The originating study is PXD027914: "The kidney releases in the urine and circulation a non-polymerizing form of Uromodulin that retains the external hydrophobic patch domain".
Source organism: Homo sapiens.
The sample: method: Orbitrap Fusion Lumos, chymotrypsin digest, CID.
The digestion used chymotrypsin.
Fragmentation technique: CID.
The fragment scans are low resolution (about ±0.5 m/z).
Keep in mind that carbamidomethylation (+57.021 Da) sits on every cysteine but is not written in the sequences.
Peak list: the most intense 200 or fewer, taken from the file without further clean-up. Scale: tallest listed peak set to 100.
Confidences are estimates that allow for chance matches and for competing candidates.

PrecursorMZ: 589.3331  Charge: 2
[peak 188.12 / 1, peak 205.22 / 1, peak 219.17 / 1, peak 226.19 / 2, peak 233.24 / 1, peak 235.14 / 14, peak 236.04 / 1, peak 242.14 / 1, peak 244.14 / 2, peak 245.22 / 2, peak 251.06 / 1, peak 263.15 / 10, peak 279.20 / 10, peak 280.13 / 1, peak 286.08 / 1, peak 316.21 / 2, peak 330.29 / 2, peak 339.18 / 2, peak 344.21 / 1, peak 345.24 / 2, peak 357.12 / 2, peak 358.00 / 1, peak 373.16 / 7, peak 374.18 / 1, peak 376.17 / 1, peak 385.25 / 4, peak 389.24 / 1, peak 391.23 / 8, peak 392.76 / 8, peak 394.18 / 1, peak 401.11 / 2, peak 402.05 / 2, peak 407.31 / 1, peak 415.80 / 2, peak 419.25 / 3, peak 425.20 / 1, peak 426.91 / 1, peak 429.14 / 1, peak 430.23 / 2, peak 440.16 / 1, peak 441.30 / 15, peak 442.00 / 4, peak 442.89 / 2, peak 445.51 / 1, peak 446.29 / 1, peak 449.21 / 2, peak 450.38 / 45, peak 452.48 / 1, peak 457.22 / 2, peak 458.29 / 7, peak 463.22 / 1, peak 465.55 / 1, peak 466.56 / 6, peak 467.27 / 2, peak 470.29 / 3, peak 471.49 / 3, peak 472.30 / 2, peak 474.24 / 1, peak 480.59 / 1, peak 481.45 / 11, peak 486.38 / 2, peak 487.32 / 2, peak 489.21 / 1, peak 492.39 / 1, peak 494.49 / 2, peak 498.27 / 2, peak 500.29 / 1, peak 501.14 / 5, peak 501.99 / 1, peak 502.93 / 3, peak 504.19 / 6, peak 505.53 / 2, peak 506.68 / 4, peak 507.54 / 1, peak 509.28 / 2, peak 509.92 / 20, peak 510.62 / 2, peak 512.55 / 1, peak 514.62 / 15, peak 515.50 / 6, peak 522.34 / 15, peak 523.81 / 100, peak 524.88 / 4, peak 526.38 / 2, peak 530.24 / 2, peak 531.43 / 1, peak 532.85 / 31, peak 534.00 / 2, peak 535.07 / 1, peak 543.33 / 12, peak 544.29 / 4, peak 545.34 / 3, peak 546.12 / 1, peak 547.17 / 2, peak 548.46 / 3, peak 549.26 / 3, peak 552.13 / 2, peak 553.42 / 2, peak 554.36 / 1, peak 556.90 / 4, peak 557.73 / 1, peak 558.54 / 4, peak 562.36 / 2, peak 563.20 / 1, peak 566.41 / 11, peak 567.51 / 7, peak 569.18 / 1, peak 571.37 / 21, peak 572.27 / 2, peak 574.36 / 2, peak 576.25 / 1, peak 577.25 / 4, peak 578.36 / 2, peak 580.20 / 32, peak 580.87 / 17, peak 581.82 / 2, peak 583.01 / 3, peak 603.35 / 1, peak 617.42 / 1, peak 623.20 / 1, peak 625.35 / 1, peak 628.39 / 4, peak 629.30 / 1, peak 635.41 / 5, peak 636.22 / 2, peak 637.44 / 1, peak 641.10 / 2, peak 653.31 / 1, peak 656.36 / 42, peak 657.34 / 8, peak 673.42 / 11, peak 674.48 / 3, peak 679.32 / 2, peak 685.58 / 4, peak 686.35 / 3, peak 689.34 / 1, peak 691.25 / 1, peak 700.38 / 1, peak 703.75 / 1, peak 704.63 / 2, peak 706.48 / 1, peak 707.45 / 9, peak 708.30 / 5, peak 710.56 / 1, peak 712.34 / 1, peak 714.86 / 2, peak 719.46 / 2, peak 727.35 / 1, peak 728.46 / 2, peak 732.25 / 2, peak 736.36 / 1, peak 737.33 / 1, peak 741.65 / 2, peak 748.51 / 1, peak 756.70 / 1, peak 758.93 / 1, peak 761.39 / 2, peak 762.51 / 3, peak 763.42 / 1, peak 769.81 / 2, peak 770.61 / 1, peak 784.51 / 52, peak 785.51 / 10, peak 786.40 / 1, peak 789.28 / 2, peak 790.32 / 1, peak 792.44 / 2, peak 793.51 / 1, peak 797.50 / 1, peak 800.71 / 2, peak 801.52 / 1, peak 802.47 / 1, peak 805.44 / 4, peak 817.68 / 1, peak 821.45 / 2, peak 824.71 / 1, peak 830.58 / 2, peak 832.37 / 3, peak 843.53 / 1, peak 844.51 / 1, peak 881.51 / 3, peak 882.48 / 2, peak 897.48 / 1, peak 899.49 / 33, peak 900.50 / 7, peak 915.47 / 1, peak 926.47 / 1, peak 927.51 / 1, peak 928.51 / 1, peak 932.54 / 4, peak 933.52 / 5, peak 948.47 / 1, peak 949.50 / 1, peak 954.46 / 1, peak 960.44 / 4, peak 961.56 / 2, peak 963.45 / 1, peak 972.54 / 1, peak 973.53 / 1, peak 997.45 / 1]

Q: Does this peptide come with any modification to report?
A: None.

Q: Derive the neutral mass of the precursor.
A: 1176.652 Da, from (m/z − 1.00728) × 2.

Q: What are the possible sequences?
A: SERGLLKDFL, probability 99%

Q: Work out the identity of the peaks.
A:
- y2, 279.20
- a3, 345.24
- b3, 373.16
- b3 13C, 374.18
- b8(2+), 450.38
- y8(2+), 481.45
- y4, 522.34
- b9(2+), 523.81
- b5, 543.33
- b5 13C, 544.29
- p-H2O(2+), 580.20
- a6, 628.39
- y5, 635.41
- y5 13C, 636.22
- b6, 656.36
- b6 13C, 657.34
- b7, 784.51
- b7 13C, 785.51
- y7, 805.44
- b8-H2O, 881.51
- b8, 899.49
- b8 13C, 900.50